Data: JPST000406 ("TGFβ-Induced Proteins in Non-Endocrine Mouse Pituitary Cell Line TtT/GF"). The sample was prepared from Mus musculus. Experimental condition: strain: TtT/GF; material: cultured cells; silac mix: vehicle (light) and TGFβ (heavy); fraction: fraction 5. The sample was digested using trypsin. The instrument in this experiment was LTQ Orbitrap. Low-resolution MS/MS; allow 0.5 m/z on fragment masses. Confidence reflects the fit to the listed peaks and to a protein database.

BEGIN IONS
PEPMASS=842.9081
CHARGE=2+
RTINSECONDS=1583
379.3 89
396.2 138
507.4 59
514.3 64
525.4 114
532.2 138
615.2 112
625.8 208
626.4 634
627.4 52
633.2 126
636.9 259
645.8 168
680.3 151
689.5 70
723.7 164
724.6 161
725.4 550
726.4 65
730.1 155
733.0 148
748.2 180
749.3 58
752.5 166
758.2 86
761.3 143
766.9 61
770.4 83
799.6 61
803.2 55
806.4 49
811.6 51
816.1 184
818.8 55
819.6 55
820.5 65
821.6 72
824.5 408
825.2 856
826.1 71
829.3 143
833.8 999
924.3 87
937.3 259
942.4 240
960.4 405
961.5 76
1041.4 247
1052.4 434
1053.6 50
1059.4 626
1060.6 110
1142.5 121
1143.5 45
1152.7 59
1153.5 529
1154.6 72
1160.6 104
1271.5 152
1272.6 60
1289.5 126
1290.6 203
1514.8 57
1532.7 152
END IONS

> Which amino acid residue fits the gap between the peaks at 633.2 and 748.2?
The residue mass of aspartate (D) is 115.0, which matches the gap of 115.0.

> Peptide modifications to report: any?
Yes, record a heavy SILAC label on K15.

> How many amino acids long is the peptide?
A total of 15 residues.

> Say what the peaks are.
y3 at 396.2; b5-H2O at 514.3; y4 at 525.4; b5 at 532.2; b6-H2O at 615.2; y5 at 626.4; y5 iso1 at 627.4; b6 at 633.2; y11-H2O++ at 636.9; y11++ at 645.8; y12-H2O++ at 680.3; y12++ at 689.5; y6 at 725.4; y6 iso1 at 726.4; b7-H2O at 730.1; y13++ at 733.0; b7 at 748.2; b7 iso1 at 749.3; y14-H2O++ at 752.5; y14++ at 761.3; b14++ at 766.9; y7-H2O at 820.5; b8-H2O at 829.3; prec-H2O++ at 833.8; y8 at 937.3; b9-H2O at 942.4; b9 at 960.4; b9 iso1 at 961.5; b10-H2O at 1041.4; y9 at 1052.4; y9 iso1 at 1053.6; b10 at 1059.4; b10 iso1 at 1060.6; b11-H2O at 1142.5; y10 at 1153.5; y10 iso1 at 1154.6; b11 at 1160.6; b12-H2O at 1271.5; b12 at 1289.5; y11 at 1290.6; b14 at 1532.7

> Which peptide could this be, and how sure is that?
- YGSSHTDVIVTENEK[Label:13C(6)]: confident